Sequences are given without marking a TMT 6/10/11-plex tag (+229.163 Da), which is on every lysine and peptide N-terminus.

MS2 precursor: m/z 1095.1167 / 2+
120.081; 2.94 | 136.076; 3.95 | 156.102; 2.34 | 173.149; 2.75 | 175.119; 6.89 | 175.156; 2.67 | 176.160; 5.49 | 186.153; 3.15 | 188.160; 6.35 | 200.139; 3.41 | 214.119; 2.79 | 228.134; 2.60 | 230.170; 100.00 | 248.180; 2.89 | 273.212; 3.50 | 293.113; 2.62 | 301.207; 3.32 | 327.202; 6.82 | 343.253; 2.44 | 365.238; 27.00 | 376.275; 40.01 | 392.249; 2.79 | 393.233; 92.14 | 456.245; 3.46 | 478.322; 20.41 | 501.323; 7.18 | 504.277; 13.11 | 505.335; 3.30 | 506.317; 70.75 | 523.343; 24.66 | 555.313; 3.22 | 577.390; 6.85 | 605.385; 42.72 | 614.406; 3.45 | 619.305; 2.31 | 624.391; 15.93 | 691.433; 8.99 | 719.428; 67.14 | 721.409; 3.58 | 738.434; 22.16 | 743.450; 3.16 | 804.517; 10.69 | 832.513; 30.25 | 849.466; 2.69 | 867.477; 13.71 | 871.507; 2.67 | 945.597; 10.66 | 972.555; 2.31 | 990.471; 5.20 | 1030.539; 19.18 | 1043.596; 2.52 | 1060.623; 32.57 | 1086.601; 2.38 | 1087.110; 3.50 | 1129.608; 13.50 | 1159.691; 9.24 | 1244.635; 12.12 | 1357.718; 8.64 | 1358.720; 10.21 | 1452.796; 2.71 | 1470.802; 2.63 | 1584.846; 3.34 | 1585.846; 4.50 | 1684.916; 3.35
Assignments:
230.17 → tag ion
393.23 → b1
506.32 → b2
719.43 → b4
605.39 → b3
376.28 → y1
1060.62 → b7
832.51 → b5
365.24 → a1
523.34 → y2
738.43 → y4
478.32 → a2
1030.54 → y6
624.39 → y3
867.48 → y5
1129.61 → y7
1244.64 → y8
804.52 → a5
945.60 → b6
1358.72 → y9 isotope
1159.69 → b8
691.43 → a4
1357.72 → y9
577.39 → a3
327.20 → internal-IVN
1585.85 → y11 isotope
136.08 → imm. Y
721.41 → y4-NH3
1087.11 → parent-NH3++ isotope
456.25 → internal-NIID
200.14 → internal-NI-CO
1584.85 → y11
505.34 → y2-H2O
120.08 → imm. F
214.12 → internal-VN
1452.80 → y10-H2O
849.47 → y5-H2O
1470.80 → y10
293.11 → internal-YE
228.13 → internal-NI
1043.60 → b7-NH3
1086.60 → parent-NH3++
Candidate: YIVNIIDVYENTFK (99%)
Modified residues: only the fixed ones
Molecular formula: C98[13C]8H163N19[15N]2O28
Calculated mass: 2188.2186 Da
Error: +0.1 ppm
Share of listed intensity explained: 89%
Bonds covered: 13 of 13
Observed mass: 2188.219 Da

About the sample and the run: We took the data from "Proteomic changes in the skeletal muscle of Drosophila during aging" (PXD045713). Sample origin: Drosophila melanogaster. Recorded for this sample: run type: fraction series; strain: w1118; material: thorax (skeletal muscle), male; mixed conditions: age 1 week and 8 weeks; fraction: 11. Enzyme: trypsin. Mass spectrometer: Orbitrap Fusion. Fragmentation method: HCD.